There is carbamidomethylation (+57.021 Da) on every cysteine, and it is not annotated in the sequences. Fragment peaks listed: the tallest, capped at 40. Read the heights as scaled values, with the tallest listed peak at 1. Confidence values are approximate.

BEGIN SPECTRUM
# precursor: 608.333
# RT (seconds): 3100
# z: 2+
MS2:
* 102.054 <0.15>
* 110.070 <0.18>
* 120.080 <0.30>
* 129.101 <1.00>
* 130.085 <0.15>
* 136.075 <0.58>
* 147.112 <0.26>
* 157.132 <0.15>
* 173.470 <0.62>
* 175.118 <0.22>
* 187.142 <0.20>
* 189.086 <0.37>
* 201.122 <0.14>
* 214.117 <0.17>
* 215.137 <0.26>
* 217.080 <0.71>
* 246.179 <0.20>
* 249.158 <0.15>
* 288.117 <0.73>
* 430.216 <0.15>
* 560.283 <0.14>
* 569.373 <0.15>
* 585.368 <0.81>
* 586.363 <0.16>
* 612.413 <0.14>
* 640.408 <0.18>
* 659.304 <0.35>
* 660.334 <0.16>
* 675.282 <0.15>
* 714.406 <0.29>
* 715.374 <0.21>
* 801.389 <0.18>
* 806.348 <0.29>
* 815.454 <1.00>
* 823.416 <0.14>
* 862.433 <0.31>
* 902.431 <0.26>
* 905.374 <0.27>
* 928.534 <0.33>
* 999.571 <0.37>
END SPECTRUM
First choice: SEALTEPLVTR, secure
Modifications: none; Molecular formula: C52H90N14O19; Theoretical neutral mass: 1214.6507 Da; Matched intensity: 41%; Bond coverage: 6 of 10; Source protein: Cytochrome b-c1 complex subunit mitochondrial-like protein (ROHU_028871, A0A498M3I4); Stretches of unproven order: S1-E2, P7-T10
Peak annotations:
  815.454 y7
  585.368 y5
  288.117 b3
  217.080 b2
  189.086 a2
  999.571 y9
  928.534 y8
  714.406 y6
  175.118 y1
  102.054 imm(E)
  823.416 b8-18

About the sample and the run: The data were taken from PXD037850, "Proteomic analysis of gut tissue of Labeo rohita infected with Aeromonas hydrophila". This sample is of Labeo rohita origin. The sample: material: intestine tissue; treatment: vehicle (PBS injection); time: 48 hours post infection. Digested with trypsin. Instrument: Orbitrap Fusion, HCD.